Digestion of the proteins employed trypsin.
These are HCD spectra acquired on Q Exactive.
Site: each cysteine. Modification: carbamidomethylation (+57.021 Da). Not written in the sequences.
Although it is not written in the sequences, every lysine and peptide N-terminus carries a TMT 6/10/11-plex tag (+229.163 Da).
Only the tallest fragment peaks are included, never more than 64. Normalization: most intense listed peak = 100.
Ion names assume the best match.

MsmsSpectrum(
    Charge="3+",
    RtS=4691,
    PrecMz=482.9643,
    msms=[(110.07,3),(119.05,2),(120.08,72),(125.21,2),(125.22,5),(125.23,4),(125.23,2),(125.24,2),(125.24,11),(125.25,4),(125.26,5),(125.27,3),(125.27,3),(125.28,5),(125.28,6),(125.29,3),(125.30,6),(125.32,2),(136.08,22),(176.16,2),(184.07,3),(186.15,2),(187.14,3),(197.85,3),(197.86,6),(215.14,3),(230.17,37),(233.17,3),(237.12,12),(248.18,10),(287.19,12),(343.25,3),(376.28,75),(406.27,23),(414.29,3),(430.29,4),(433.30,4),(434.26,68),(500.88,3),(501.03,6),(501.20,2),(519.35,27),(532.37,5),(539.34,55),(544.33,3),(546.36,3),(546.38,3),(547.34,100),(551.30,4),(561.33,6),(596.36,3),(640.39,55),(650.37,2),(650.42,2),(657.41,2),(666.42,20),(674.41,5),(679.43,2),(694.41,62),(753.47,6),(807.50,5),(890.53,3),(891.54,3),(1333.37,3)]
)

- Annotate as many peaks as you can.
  {"y1": 376.28, "y2": 539.34, "y3": 640.39, "y4": 753.47, "b1": 287.19, "b2": 434.26, "b3": 547.34, "b4": 694.41, "b5": 807.50, "b6-H2O": 890.53, "a2": 406.27, "a3": 519.35, "a4": 666.42, "internal IT-CO": 187.14, "internal IT": 215.14, "Imm-F": 120.08, "Imm-Y": 136.08, "cleaved tag": 230.17, "b6-H2O iso1": 891.54}

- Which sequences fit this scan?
  GFIFITYK (0.99)

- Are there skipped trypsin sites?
  No missed cleavages.